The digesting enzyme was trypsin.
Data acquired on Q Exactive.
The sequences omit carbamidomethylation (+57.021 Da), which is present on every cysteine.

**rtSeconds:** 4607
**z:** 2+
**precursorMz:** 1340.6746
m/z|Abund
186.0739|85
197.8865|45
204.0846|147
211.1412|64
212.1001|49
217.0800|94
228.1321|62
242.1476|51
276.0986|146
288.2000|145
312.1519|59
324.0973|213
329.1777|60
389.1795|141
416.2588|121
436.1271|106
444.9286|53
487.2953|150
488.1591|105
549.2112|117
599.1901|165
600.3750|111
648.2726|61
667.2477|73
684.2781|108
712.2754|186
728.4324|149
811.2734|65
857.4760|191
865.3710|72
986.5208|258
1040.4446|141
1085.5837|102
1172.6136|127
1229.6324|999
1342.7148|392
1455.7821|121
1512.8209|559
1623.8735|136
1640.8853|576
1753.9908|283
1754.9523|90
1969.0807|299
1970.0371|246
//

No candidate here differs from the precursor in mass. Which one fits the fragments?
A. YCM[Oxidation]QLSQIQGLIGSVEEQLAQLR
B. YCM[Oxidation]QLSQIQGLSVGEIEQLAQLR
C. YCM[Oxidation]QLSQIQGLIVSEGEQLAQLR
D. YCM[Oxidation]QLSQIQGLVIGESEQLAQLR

A, peptide YCM[Oxidation]QLSQIQGLIGSVEEQLAQLR. Matched b and y ions per candidate: 19 for A, 15 for B, 16 for C and 15 for D.

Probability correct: 99%
Annotation: 288.2000 y2 +LR; 416.2588 y3 +Q; 487.2953 y4 +A; 600.3750 y5 +L; 728.4324 y6 +Q; 857.4760 y7 +E; 986.5208 y8 +E; 1085.5837 y9 +V; 1172.6136 y10 +S; 1229.6324 y11 +G; 1342.7148 y12 +I; 1455.7821 y13 +L; 1512.8209 y14 +G; 1640.8853 y15 +Q; 1753.9908 y16 +I; 1969.0807 y18 +SQ; 324.0973 b2 +YC; 599.1901 b4 +M[Oxidation]Q; 712.2754 b5 +L; 1040.4446 b8 +SQI; 1623.8735 y15-NH3; 648.2726 b5-CH4SO; 684.2781 a5; 242.1476 int(QL); 276.0986 int(M[Oxidation]Q); 329.1777 int(QLS); 389.1795 int(M[Oxidation]QL); 436.1271 int(CM[Oxidation]Q); 549.2112 int(CM[Oxidation]QL)